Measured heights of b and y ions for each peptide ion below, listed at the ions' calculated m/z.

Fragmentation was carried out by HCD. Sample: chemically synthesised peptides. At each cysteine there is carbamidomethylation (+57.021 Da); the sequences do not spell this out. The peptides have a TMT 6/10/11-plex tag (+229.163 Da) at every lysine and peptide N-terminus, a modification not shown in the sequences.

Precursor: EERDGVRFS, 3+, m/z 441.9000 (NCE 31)
106.050 19 = y1
253.118 19 = y2
322.682 23 = b3^2
359.213 99 = b1
380.195 53 = b4^2
408.706 24 = b5^2
409.219 53 = y3
418.722 25 = y7^2
458.240 44 = b6^2
483.244 78 = y8^2
488.255 47 = b2
508.288 12 = y4
565.309 100 = y5
680.336 51 = y6

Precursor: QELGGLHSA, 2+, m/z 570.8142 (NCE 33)
177.087 4 = y2
314.146 26 = y3
358.229 3 = b1
427.230 1 = y4
482.774 67 = b7^2
487.271 8 = b2
526.290 44 = b8^2
541.273 2 = y6
600.355 5 = b3
654.357 2 = y7
657.377 5 = b4
714.398 43 = b5
827.482 100 = b6
964.541 2 = b7

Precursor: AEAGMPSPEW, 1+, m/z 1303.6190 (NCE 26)
301.207 3 = b1
430.250 10 = b2
431.193 14 = y3
501.287 10 = b3
558.308 19 = b4
615.277 20 = y5
689.349 100 = b5
746.318 2 = y6
786.402 6 = b6
873.434 42 = b7
874.376 2 = y8
1003.419 4 = y9
1099.529 27 = b9

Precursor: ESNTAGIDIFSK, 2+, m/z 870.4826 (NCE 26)
359.213 40 = b1
376.276 28 = y1
446.245 15 = b2
463.308 35 = y2
560.288 19 = b3
610.376 37 = y3
661.335 30 = b4
723.460 100 = y4
732.373 38 = b5
789.394 14 = b6
838.487 42 = y5
902.478 33 = b7
951.571 11 = y6
1008.593 38 = y7
1017.505 99 = b8
1079.630 24 = y8
1130.589 23 = b9
1180.677 13 = y9
1277.657 21 = b10
1294.720 8 = y10
1364.690 10 = b11
1381.752 29 = y11

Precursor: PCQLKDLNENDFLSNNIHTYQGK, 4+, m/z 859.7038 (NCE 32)
376.276 50 = y1
433.297 50 = y2
481.766 50 = y6^2
561.356 50 = y3
600.844 50 = b6^2
724.419 75 = y4
825.467 100 = y5
871.116 25 = b18^3
893.464 75 = b11^2
904.799 25 = b19^3
962.526 50 = y6
966.998 25 = b12^2
1023.540 25 = b13^2
1124.078 25 = b15^2
1181.099 50 = b16^2
1237.641 25 = b17^2

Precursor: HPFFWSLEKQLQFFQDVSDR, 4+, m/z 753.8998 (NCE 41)
175.119 32 = y1
184.118 1 = b1^2
232.645 3 = b2^2
290.146 3 = y2
306.179 18 = b3^2
367.229 100 = b1
377.178 9 = y3
379.713 13 = b4^2
464.282 5 = b2
472.753 6 = b5^2
476.246 39 = y4
516.269 14 = b6^2
544.310 2 = b9^3
572.811 1 = b7^2
591.273 15 = y5
611.350 29 = b3
637.332 1 = b8^2
719.332 15 = y6
758.419 26 = b4
815.961 6 = b9^2
866.400 13 = y7
870.468 4 = y12^2
879.990 5 = b10^2
934.989 4 = y13^2
936.532 2 = b11^2
944.498 4 = b5
991.531 2 = y14^2
1000.562 3 = b12^2
1013.469 17 = y8
1031.530 2 = b6
1035.047 3 = y15^2
1141.527 6 = y9
1254.611 3 = y10
1382.670 2 = y11

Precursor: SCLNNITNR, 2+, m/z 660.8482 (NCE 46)
175.119 93 = y1
289.162 16 = y2
317.202 36 = b1
390.210 17 = y3
477.233 100 = b2
503.294 11 = y4
590.317 46 = b3
617.337 9 = y5
704.360 77 = b4
731.379 9 = y6
818.403 63 = b5
844.464 6 = y7
931.487 3 = b6
1004.494 5 = y8

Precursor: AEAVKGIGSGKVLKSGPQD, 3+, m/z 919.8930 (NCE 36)
262.103 6 = y2
301.207 60 = b1
359.156 42 = y3
416.178 11 = y4
430.250 100 = b2
479.310 26 = b5^2
501.287 98 = b3
503.210 8 = y5
507.821 32 = b6^2
564.363 28 = b7^2
592.874 17 = b8^2
600.355 68 = b4
636.390 11 = b9^2
715.443 9 = y9^2
743.953 11 = y10^2
787.469 6 = y11^2
815.980 23 = y12^2
843.529 63 = b11^2
860.468 58 = y6
872.522 9 = y13^2
893.064 35 = b12^2
901.033 18 = y14^2
949.606 31 = b13^2
957.613 45 = b5
973.552 48 = y7
1014.635 28 = b6
1072.620 22 = y8
1079.662 22 = y15^2
1127.719 28 = b7
1129.196 12 = y16^2
1164.714 15 = y17^2
1171.751 8 = b15^2
1184.740 9 = b8
1200.261 6 = b16^2
1229.236 12 = y18^2
1630.953 12 = y12

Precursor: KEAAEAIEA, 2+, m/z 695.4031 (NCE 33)
219.098 3 = y2
332.182 2 = y3
429.776 6 = b4^2
494.297 39 = b5^2
529.816 100 = b6^2
586.358 70 = b7^2
650.879 63 = b8^2
716.471 1 = b2
787.508 1 = b3
858.545 2 = b4
987.588 5 = b5
1058.625 8 = b6
1171.709 3 = b7